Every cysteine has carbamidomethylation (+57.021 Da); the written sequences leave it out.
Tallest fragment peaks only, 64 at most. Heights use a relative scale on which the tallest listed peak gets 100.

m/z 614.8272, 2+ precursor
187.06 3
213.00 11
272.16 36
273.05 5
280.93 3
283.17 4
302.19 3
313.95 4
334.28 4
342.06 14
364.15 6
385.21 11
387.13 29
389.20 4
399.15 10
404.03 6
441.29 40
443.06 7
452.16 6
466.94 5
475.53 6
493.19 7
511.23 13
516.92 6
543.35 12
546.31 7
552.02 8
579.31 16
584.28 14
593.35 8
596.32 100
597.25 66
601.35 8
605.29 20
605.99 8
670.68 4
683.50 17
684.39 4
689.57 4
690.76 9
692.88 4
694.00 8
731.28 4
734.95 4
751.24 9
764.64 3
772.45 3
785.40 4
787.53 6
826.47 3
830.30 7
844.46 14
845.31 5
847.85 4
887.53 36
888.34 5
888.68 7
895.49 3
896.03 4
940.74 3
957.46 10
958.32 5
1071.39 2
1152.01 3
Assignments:
272.16 → y2
385.21 → y3
683.50 → y6
887.53 → y8
342.06 → b2
399.15 → b3
546.31 → b4
731.28 → b6
844.46 → b7
957.46 → b8
826.47 → b7-H2O
605.99 → parent-H2O^2+
684.39 → y6 M+1
845.31 → b7 M+1
888.34 → y8 M+1
958.32 → b8 M+1
First choice: [Delta:H(2)C(2)]-EWGFGQLIPR (prob. 0.85)
Share of listed intensity explained: 27%
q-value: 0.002
Order taken from the database: E1-W2, G5-Q6, P9-R10

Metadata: The biological source of the sample is Arabidopsis thaliana. Sample conditions: material: seedlings (2-week-old); extract: anti-GFP immunoprecipitate. Digestion enzyme: trypsin. Tandem mass spectra were obtained on Orbitrap Fusion. Low-resolution MS/MS; allow 0.5 m/z on fragment masses.